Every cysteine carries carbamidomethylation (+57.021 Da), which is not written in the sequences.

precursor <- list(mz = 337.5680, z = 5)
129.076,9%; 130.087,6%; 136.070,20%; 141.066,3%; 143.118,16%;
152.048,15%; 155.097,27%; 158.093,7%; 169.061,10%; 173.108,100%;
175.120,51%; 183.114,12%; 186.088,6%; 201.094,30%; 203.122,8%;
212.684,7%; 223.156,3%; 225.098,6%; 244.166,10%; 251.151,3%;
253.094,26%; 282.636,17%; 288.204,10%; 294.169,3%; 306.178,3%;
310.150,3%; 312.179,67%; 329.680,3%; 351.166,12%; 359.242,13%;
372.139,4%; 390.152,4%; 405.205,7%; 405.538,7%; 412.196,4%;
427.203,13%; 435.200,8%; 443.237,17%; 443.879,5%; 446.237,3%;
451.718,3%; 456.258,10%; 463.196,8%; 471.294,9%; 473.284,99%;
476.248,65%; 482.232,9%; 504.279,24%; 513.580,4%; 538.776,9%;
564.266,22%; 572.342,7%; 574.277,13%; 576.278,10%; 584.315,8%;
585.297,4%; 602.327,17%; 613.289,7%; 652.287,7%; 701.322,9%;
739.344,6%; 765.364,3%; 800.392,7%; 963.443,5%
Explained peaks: y1 175.120, y2 312.179, y3 427.203, y4 564.266, y4²⁺ 282.636, y5 701.322, y5²⁺ 351.166, y6 800.392, y7²⁺ 482.232, y8²⁺ 538.776, y9³⁺ 405.205, y1-NH3 158.093, y2-H2O 294.169, internal-HHD 390.152, y9³⁺ M+1 405.538
Call: AGQVDHIYVHHDHR
Estimated confidence: 99%
Not ruled out: none found
Modifications: none
Molecular formula: C73H106N26O21
Monoisotopic mass: 1682.8026 Da
Mass error: +0.6 ppm
Intensity explained: 26%

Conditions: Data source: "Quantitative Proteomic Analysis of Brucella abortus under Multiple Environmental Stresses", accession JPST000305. The sample is from Brucella abortus. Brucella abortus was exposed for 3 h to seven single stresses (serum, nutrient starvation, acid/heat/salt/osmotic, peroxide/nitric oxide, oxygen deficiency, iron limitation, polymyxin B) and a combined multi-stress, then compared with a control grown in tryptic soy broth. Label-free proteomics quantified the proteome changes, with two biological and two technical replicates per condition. Sample conditions: strain: 104-M; material: cells. Digestion: trypsin. MS instrument: Q Exactive.